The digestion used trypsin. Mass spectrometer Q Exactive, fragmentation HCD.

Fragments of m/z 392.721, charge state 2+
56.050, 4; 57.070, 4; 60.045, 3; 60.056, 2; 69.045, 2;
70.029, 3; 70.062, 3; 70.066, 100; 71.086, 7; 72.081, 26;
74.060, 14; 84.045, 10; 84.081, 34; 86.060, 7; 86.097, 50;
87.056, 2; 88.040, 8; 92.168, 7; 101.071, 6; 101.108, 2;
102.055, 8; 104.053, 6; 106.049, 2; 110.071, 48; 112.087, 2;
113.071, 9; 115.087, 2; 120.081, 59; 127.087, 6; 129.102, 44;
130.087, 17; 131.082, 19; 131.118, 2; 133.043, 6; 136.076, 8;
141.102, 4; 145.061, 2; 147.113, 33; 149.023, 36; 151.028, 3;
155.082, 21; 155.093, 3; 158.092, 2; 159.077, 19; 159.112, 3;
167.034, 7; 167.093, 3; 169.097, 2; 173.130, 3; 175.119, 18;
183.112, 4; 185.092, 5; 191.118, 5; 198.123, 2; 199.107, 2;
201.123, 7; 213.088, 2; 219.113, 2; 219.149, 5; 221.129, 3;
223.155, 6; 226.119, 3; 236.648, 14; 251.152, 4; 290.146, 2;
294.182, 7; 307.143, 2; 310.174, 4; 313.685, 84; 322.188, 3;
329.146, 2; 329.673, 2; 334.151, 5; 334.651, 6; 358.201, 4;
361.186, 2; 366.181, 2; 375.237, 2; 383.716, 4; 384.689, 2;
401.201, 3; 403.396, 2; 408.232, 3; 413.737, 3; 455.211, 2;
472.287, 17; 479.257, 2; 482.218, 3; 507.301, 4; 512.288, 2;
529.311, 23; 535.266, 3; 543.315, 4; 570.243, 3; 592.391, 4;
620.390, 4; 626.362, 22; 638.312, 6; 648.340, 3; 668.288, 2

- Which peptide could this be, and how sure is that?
  GTPGPTVR, probability 95%

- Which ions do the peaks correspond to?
  P immonium = 70.066, V immonium = 72.081, T immonium = 74.060, R-NH3 immonium = 112.087, a2 = 131.082, y1-NH3 = 158.092, b2 = 159.077, y1 = 175.119, y4 2+ = 236.648, y6 2+ = 313.685, y3 = 375.237, parent-H2O 2+ = 383.716, y4 = 472.287, y5-NH3 = 512.288, y5 = 529.311, y6 = 626.362